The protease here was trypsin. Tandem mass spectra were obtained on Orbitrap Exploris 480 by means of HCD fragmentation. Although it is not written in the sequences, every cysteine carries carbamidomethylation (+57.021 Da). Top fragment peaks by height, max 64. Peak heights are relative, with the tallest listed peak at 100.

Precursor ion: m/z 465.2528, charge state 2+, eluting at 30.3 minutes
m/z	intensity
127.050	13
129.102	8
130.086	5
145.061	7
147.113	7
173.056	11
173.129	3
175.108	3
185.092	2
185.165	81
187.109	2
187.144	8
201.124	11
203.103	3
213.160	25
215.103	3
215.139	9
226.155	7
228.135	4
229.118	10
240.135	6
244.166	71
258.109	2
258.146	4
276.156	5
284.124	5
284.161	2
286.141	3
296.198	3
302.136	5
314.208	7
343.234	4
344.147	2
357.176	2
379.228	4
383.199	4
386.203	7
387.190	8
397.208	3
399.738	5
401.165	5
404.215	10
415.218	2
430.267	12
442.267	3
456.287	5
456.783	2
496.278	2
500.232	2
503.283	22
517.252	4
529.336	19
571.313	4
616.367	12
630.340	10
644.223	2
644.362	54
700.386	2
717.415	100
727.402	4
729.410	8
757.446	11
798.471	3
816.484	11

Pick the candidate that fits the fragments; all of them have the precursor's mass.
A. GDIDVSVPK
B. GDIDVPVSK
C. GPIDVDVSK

A, GDIDVSVPK. Matched b and y ions stand at 12 for A, 10 for B and 2 for C.

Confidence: 99%
Explained peaks: 244.166 y2, 644.362 y6, 529.336 y5, 430.267 y4, 173.056 b2, 757.446 y7, 129.102 y1-H2O, 226.155 y2-H2O, 145.061 a2, 147.113 y1, 284.124 internal DVS-H2O, 401.165 b4, 302.136 internal DVS, 130.086 y1-NH3, 258.146 a3, 343.234 y3, 379.228 y7++, 286.141 b3, 500.232 b5, 284.161 internal SVP, 344.147 internal DID, 415.218 internal IDVS
Further peaks fit a co-eluting peptide: LVTLVQEK [z=2] - 213.160 b2, 276.156 y2, 314.208 b3, 404.215 y3, 503.283 y4, 616.367 y5, 717.415 y6, 816.484 y7